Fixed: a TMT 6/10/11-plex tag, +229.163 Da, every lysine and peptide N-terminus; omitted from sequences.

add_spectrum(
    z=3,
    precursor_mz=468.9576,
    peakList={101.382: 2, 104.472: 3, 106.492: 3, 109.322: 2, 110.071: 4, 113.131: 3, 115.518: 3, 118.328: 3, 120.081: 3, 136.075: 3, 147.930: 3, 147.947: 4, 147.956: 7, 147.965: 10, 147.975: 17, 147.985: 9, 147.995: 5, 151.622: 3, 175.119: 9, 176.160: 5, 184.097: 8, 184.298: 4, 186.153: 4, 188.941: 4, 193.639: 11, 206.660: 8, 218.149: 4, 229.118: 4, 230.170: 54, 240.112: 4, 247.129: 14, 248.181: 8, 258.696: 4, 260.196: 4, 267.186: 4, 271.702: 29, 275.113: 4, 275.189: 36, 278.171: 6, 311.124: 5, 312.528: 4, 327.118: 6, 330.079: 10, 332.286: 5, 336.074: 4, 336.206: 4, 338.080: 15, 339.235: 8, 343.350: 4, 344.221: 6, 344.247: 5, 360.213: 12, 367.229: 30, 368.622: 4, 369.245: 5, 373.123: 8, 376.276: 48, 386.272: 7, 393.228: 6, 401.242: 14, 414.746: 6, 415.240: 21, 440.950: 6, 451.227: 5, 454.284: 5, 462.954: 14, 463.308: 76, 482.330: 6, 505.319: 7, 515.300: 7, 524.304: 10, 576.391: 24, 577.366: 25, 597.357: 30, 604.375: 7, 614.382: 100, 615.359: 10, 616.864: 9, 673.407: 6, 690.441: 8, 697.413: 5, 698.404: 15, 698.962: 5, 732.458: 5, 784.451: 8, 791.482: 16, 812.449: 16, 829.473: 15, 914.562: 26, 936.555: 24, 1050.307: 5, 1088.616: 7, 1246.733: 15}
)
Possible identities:
* RIDTNLSK	99%
PTMs: only the fixed ones | Calculated monoisotopic mass: 1403.8502 Da | Precursor mass error: +0.5 ppm | Intensity explained: 45% | Bond coverage: 6 of 7 | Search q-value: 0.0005 | Neutral mass: 1403.851 Da | Order taken from the database: I2-D3
Marked peaks: y1 376.276, y2 463.308, y3 576.391, y4 690.441, y5 791.482, b1 386.272, b1^2 193.639, b3 614.382, b5 829.473, b5^2 415.240, b7^2 515.300, y4-17 673.407, b2-17 482.330, b3-17 597.357, b4-18 697.413, b4-17 698.404, b5-17 812.449, precursor-18^3 462.954, intact tag 230.170

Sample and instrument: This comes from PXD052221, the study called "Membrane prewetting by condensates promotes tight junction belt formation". Organism of origin: Canis lupus familiaris. Experimental condition: strain: MDCK-II. Cleavage enzyme: trypsin. Source instrument: Orbitrap Fusion Lumos.